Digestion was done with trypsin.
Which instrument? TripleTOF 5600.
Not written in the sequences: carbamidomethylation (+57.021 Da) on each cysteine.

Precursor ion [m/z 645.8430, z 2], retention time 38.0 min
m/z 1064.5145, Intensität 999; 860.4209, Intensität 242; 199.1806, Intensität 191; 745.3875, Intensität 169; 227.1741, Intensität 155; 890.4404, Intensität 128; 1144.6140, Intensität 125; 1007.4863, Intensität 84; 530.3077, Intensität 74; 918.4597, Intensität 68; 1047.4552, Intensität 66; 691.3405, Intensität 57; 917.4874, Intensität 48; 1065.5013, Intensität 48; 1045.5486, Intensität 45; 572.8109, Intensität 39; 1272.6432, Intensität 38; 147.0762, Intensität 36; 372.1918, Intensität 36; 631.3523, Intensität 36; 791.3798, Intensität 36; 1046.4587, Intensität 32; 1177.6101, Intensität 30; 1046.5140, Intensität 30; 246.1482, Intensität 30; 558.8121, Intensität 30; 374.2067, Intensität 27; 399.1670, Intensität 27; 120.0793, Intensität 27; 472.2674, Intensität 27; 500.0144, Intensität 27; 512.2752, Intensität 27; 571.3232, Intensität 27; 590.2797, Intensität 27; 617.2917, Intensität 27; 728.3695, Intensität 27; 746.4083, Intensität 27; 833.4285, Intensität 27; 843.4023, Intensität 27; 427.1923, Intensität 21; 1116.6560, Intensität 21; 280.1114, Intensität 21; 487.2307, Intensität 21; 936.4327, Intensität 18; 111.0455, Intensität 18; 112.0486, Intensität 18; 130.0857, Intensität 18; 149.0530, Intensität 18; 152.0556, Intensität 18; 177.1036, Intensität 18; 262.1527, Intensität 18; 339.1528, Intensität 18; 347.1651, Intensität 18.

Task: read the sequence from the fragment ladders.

The neutral mass calculated from the precursor m/z 645.8430 and charge 2+ is 1289.671 Da.

y series, read from the C-terminus, beginning at water plus a proton (19.018):
y1 147.0762: +128.0584 = Q
y2 246.1482: +99.0720 = V
y3 374.2067: +128.0585 = Q
y4 530.3077: +156.1010 = R
y5 631.3523: +101.0446 = T
y6 745.3875: +114.0352 = N
y7 860.4209: +115.0334 = D
y8 1007.4863: +147.0654 = F
y9 1064.5145: +57.0282 = G
y10 1177.6101: +113.0956 = L/I
The whole peptide (MH+) lies 113.07 above the last y ion, matching L/I

b ions, from the N-terminus, starting at a proton (1.007):
b2 227.1741: +226.1668 = perhaps L/I + L/I
b(n) 917.4874: +690.3133 = a gap, not read here
b(n) 1045.5486: +128.0612 = Q
b(n) 1144.6140: +99.0654 = V
Step from the last b ion to MH+ less water: 128.05 = Q

Result: IIGFDNTRQVQ, 1289.673 Da (calculated). These steps cannot tell L from I.

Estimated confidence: 99%
Peaks accounted for:
120.08  imm. F
147.08  y1
199.18  a2
227.17  b2
246.15  y2
374.21  y3
487.23  int DNTR
530.31  y4
572.81  b10²⁺
631.35  y5
728.37  y6-NH3
745.39  y6
843.40  y7-NH3
860.42  y7
917.49  b8
1007.49  y8
1045.55  b9
1046.51  y9-H2O
1064.51  y9
1144.61  b10
1177.61  y10